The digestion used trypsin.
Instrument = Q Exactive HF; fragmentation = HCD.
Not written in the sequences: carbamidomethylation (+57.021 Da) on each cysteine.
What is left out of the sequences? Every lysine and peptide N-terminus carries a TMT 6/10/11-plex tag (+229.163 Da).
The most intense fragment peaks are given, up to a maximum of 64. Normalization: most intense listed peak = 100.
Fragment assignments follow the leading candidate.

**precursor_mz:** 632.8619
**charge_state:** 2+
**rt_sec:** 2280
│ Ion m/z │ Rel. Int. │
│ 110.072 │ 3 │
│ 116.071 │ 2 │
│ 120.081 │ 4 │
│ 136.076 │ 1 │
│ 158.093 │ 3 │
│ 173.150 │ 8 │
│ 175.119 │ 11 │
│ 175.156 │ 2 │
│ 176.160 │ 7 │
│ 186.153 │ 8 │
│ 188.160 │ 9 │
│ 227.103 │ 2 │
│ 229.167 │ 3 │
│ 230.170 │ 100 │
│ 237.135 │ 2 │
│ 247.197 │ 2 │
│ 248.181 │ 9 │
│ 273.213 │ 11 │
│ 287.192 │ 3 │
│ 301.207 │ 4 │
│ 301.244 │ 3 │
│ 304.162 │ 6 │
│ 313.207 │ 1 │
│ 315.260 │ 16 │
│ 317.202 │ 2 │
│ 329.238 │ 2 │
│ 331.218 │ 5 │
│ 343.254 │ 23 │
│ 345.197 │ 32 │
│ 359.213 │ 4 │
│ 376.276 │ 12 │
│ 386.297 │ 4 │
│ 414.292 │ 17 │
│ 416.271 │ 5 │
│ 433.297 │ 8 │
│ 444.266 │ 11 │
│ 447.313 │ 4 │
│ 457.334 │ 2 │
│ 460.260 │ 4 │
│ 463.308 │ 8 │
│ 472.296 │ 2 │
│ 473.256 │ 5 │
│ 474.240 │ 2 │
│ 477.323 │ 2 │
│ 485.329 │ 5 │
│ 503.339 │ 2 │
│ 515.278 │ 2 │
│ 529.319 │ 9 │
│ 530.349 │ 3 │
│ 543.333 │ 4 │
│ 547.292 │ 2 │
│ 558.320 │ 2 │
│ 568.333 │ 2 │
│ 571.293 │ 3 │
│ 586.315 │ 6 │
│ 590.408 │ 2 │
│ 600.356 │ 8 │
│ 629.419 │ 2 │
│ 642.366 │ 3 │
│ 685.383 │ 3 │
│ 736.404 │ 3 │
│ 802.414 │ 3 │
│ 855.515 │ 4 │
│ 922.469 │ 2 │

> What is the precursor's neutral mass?
M = (m/z − 1.00728) × 2 = 1263.709 Da.

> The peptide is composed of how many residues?
A total of 8 residues.

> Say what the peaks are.
y1 +K	376.276
y2 +G	433.297
y5 +SSE	736.404
y7 +AD	922.469
b1 +L	343.254
b2 +A	414.292
b3 +D	529.319
y2-17	416.271
a1	315.260
a2	386.297
cleaved tag	230.170

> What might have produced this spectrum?
- LADSSEGK - high